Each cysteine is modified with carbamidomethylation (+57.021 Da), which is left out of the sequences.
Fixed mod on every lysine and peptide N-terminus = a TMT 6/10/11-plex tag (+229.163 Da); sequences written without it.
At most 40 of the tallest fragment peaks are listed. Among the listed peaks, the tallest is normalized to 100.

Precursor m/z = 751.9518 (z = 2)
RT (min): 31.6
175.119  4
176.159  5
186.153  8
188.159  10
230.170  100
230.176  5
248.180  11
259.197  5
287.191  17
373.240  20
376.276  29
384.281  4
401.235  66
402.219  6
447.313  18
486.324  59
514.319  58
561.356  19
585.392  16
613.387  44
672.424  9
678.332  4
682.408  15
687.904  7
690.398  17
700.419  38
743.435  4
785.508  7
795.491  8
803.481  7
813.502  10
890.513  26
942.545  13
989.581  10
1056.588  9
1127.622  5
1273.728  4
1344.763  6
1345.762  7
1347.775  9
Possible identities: {"GNLVSIENAK": 0.99}
Mods: only the fixed ones | Monoisotopic mass: 1501.8870 Da | Precursor error: +1.4 ppm | Explained intensity: 87% | Protein: Macrophage mannose receptor 1 (Mrc1, D3ZD31) | Position in protein: 988-997 | Organism: Rattus norvegicus | Neutral mass: 1501.889 Da | Stretches of unproven order: none
Interpreted peaks: tag ion (230.170), a1 (259.197), b1 (287.191), a2 (373.240), y1 (376.276), b2 (401.235), y2 (447.313), a3 (486.324), b3 (514.319), y3 (561.356), a4 (585.392), b4 (613.387), a5 (672.424), b5-H2O (682.408), y4 (690.398), b5 (700.419), p-NH3²⁺ (743.435), a6 (785.508), b6-H2O (795.491), y5 (803.481), b6 (813.502), y6 (890.513), b7 (942.545), y7 (989.581), b8 (1056.588), b9 (1127.622)

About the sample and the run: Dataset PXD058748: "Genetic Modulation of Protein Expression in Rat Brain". This sample is of Rattus norvegicus origin. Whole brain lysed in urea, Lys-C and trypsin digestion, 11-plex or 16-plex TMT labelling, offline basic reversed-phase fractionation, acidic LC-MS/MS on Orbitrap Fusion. The proteins were cleaved with trypsin. Setup: Orbitrap Fusion, HCD.